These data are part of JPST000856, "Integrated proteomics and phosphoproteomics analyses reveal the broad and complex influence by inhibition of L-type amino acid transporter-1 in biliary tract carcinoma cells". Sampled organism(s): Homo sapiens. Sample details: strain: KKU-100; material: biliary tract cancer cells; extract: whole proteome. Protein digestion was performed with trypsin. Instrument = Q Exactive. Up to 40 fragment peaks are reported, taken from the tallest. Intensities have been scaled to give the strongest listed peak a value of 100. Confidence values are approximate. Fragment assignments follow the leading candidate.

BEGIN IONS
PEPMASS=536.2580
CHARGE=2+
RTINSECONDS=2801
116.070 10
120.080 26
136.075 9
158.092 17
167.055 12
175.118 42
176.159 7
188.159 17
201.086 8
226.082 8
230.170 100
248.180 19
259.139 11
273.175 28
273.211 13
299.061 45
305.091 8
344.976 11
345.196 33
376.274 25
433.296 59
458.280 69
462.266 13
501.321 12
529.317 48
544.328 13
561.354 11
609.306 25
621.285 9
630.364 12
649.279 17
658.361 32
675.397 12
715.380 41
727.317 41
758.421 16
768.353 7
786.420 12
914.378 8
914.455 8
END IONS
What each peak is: 175.118 y1+ | 727.317 y6+ | 345.196 b1+ | 649.279 b4+ | 158.092 y1-NH3+ | 259.139 y2-NH3+ | 621.285 a4+ | 305.091 C(+57.02)GS internal | 120.080 F immonium | 230.170 intact tag
Possible peptides:
- (+229.16)-N(+0.98)C(+57.02)GSFTR (95%)
PTMs: a TMT 6/10/11-plex tag on the N-terminus, deamidation on N1 and carbamidomethylation on C2
Explained intensity: 33%
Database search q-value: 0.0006
Measured neutral mass: 1070.501 Da
Order taken from the database: C2-S4, F5-T6